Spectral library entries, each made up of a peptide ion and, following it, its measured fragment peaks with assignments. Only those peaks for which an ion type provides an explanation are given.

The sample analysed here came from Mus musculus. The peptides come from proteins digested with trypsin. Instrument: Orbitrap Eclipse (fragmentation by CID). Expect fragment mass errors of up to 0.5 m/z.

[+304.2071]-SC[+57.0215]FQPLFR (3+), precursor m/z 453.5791
<pre>
[266.59,0.16] [y4 2+]
[330.83,0.04] [y5 2+]
[350.14,0.38] [b3 2+]
[392.26,0.03] [b1]
[404.47,0.04] [y6 2+]
[414.30,0.62] [b4 2+]
[435.36,0.03] [y3]
[532.46,1.00] [y4]
[552.39,0.34] [b2]
[643.39,0.03] [y5-NH3]
[644.45,0.01] [y5-NH3 isotope]
[660.40,0.06] [y5]
[661.40,0.02] [y5 isotope]
[699.42,0.08] [b3]
[700.37,0.02] [b3 isotope]
[827.37,0.08] [b4]
[828.34,0.02] [b4 isotope]
</pre>
Reliability: 99%

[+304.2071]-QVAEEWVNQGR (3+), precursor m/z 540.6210
<pre>
[159.02,0.07] [Imm-W]
[232.22,0.15] [y2]
[302.29,0.14] [b3 2+]
[360.13,0.08] [y3]
[366.75,0.13] [b4 2+]
[380.34,0.20] [y6 2+]
[431.44,0.22] [b5 2+]
[433.33,0.05] [b1]
[444.94,0.12] [y7 2+]
[474.36,0.77] [y4]
[509.16,0.09] [y8 2+]
[524.45,0.91] [b6 2+]
[532.54,0.21] [b2]
[573.29,0.42] [y5]
[574.05,1.00] [b7 2+]
[603.62,0.23] [b3]
[694.91,0.33] [b9 2+]
[723.51,0.11] [b10 2+]
[732.41,0.14] [b4]
[733.46,0.04] [b4 isotope]
[759.42,0.31] [y6]
[760.52,0.05] [y6 isotope]
[861.51,0.55] [b5]
[862.53,0.09] [b5 isotope]
[888.47,0.08] [y7]
[1017.43,0.06] [y8]
[1018.48,0.03] [y8 isotope]
[1047.43,0.07] [b6]
</pre>
Reliability: 99%

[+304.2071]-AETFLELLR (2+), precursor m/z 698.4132
<pre>
[401.38,0.38] [y3]
[505.09,0.15] [b2]
[689.41,0.53] [p-H2O 2+]
[735.09,0.13] [b4-H2O]
[753.40,0.46] [b4]
[866.55,0.48] [b5]
[891.41,0.67] [y7]
[995.50,1.00] [b6]
[1020.60,0.37] [y8]
[1108.52,0.69] [b7]
[1221.51,0.27] [b8]
</pre>
Reliability: 99%

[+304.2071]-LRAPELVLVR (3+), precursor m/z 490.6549
<pre>
[175.07,0.13] [y1]
[287.76,0.25] [b2 2+]
[323.24,0.12] [b3 2+]
[387.36,0.07] [y3]
[413.23,0.14] [y7 2+]
[436.44,0.33] [b5 2+]
[486.20,0.04] [y4]
[542.55,0.37] [b7 2+]
[557.32,0.04] [b2-NH3]
[599.10,1.00] [b8 2+]
[628.41,0.15] [b3-NH3]
[629.47,0.04] [b3-NH3 isotope]
[648.65,0.68] [b9 2+]
[825.56,0.17] [y7]
[826.52,0.06] [y7 isotope]
[896.54,0.09] [y8]
</pre>
Reliability: 99%